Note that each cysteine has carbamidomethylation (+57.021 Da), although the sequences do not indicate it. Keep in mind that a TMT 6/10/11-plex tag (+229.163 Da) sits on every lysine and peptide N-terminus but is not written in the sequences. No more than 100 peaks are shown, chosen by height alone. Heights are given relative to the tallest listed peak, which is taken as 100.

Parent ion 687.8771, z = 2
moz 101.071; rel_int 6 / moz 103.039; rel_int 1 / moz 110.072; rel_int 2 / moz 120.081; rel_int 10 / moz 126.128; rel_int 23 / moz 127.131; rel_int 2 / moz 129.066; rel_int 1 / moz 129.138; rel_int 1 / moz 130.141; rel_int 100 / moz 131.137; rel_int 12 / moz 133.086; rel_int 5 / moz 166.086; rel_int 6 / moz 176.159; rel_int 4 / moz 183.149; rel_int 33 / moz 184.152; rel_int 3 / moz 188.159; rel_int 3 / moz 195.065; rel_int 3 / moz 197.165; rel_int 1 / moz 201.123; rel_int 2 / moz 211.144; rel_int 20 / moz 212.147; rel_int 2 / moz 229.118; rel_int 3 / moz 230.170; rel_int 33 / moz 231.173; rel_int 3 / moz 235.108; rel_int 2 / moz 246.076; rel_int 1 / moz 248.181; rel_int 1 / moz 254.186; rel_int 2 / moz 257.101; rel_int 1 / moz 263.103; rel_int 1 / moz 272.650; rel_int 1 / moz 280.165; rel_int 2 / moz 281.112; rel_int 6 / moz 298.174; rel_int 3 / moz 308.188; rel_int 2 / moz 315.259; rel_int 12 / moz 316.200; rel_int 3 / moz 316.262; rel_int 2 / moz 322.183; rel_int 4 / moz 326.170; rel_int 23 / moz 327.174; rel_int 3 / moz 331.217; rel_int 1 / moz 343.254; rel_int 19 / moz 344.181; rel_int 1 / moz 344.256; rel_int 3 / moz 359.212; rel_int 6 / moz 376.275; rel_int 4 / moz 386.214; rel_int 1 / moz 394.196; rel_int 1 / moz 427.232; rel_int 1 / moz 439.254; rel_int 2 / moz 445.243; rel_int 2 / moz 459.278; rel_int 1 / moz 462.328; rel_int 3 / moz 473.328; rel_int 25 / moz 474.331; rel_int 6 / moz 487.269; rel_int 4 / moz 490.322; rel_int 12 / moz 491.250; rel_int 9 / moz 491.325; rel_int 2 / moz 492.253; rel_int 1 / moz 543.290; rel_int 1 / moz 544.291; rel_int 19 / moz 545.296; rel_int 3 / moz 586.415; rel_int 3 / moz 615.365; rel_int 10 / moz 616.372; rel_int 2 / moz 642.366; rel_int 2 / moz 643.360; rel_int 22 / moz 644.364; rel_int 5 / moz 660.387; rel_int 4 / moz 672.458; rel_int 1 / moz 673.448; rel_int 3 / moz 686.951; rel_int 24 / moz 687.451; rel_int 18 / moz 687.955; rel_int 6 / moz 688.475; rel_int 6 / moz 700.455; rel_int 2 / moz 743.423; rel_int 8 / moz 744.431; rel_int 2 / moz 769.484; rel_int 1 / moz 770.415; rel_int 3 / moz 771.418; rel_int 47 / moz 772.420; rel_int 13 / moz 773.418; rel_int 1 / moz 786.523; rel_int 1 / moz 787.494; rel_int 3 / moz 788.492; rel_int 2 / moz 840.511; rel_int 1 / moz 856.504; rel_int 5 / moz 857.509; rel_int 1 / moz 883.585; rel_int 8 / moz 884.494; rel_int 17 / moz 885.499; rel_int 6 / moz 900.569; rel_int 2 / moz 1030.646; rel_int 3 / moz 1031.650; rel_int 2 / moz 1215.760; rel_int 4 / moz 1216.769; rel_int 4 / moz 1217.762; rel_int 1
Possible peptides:
1. EQGVQLPLDF, near certain, 99%
PTMs: only the fixed ones; Molecular formula: C60[13C]4H100N13[15N]O19; Explained intensity: 58%; Cleavages seen: 9 of 9; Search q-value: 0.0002; Source protein: BPI fold containing family A member 2 (BPIFA2, F7DU87); Species: Equus caballus; Residues the ladder does not order: none
Fragment assignments:
ion	m/z
y1	166.086
y2	281.112
y3	394.196
y4	491.250
b1	359.212
b2	487.269
b3	544.291
b4	643.360
b5	771.418
b6	884.494
y2-H2O	263.103
a1	331.217
a2	459.278
a4	615.365
a5	743.423
a6	856.504
internal PLD	326.170
internal LPLD	439.254
imm Q	101.071
imm F	120.081
whole tag	230.170
reporter ion	126.128
reporter ion	127.131
reporter ion	129.138
reporter ion	130.141
reporter ion	131.137
whole tag M+1	231.173
internal PLD M+1	327.174
y4 M+1	492.253
b3 M+1	545.296
a4 M+1	616.372
b4 M+1	644.364
a5 M+1	744.431
b5 M+1	772.420
b5 M+2	773.418
a6 M+1	857.509
b6 M+1	885.499

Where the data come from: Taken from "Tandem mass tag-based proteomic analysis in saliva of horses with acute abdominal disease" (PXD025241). Derived from Equus caballus. Sample conditions: material: saliva; mixed conditions: acute abdominal disease and healthy horses with pooled internal standard. Protein digestion was performed with trypsin. Note that the instrument was Q Exactive Plus.